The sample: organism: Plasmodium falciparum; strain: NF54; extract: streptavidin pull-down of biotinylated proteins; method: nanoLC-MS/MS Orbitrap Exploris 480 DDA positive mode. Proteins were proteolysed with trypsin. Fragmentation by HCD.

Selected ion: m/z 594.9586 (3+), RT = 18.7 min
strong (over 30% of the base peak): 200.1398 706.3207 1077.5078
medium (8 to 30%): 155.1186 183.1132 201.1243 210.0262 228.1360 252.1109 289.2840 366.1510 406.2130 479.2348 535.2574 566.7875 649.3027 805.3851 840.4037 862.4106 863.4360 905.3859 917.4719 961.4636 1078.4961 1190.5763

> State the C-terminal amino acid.
The residue is lysine (K).

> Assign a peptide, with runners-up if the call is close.
NLNNHLSQGVGNEC(+57.02)VK
Est. probability: 0.99

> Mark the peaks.
183.1132 = int. LS-H2O; 200.1398 = a2; 201.1243 = int. LS; 228.1360 = b2; 252.1109 = int. NH; 366.1510 = int. NNH; 406.2130 = y3; 479.2348 = int. LNNH; 535.2574 = y4; 649.3027 = y5; 706.3207 = y6; 805.3851 = y7; 862.4106 = y8; 961.4636 = b9-NH3; 1077.5078 = y10; 1190.5763 = y11

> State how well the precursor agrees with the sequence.
By calculation the m/z is 594.9566, which means an error of +3.4 ppm.

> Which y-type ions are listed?
y3, y4, y5, y6, y7, y8, y10 and y11.

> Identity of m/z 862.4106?
m/z 862.4106 is due to y8, that is, the last 8 residues (GVGNECVK), charge 1+.